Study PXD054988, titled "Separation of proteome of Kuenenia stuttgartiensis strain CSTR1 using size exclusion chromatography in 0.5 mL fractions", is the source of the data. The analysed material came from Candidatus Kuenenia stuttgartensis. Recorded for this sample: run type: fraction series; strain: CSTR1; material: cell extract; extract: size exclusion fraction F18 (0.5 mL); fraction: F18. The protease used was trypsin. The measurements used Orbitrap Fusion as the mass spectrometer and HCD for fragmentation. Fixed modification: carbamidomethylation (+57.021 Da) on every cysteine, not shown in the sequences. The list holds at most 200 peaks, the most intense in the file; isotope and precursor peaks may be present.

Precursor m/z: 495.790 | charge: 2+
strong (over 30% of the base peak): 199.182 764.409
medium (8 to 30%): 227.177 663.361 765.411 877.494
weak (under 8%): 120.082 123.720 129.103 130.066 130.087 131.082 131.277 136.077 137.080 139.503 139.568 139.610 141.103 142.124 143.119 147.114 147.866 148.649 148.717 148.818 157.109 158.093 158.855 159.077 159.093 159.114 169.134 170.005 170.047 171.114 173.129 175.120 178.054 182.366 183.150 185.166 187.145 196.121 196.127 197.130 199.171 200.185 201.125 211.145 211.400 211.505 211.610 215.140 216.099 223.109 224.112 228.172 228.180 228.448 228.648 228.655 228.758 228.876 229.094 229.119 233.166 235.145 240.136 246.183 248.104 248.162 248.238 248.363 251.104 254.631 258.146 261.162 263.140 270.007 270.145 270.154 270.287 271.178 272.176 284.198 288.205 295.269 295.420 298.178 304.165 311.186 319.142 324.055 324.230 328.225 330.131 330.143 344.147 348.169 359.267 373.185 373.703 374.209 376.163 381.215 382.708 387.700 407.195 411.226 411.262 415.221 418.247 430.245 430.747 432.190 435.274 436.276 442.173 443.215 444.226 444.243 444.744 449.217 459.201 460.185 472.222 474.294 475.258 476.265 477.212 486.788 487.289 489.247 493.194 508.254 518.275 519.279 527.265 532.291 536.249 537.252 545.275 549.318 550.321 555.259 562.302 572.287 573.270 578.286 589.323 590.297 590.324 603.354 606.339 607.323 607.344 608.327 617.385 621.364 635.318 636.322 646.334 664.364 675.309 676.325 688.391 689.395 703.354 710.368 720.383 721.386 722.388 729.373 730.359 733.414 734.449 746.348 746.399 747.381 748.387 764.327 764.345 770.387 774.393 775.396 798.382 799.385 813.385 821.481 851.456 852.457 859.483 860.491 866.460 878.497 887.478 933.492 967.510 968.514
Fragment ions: y(1) +R = 175.120, y(2) +L = 288.205, y(3) +F = 435.274, y(4) +N = 549.318, y(5) +G = 606.339, y(6) +G = 663.361, y(7) +T = 764.409, y(7)++ = 382.708, y(8) +I = 877.494, b(2) +II = 227.177, b(3) +T = 328.225, y(1)-H2O = 157.109, y(1)-NH3 = 158.093, y(2)-NH3 = 271.178, y(3)-NH3 = 418.247, y(4)-NH3 = 532.291, y(6)-NH3 = 646.334, y(7)-H2O = 746.399, y(7)-NH3 = 747.381, y(7)-H2O++ = 373.703, y(8)-H2O = 859.483, y(8)-H2O++ = 430.245, a(2) = 199.182, precursor-H2O++ = 486.788, int TG-CO = 131.082, int TG = 159.077, int IT-CO = 187.145, int IT-H2O = 197.130, int IT = 215.140, int TGG = 216.099, int GGN = 229.094, int FL-CO = 233.166, int FL = 261.162, int GNF = 319.142, int TGGN = 330.143, int GGNF = 376.163, immonium F = 120.082, a(2) M+1 = 200.185, b(2) M+1 = 228.180, y(8)-H2O++ M+1 = 430.747, y(3) M+1 = 436.276, precursor-H2O++ M+1 = 487.289, y(4) M+1 = 550.321, y(5) M+1 = 607.344, y(6) M+1 = 664.364, y(7)-NH3 M+1 = 748.387, y(7) M+1 = 765.411, y(8)-H2O M+1 = 860.491, y(8) M+1 = 878.497
Hits:
  IITGGNFLR (almost certain, 99%)
Mods: none; Theoretical neutral mass: 989.5658 Da; Intensity explained: 72%; Bonds covered: 8 of 8; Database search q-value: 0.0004; From protein: GDP-4-keto-6-deoxy-D-mannose 3-dehydratase (rfbE_4, A0A2C9CFW4); Position in protein: 330-338; Protein's organism: Kuenenia stuttgartiensis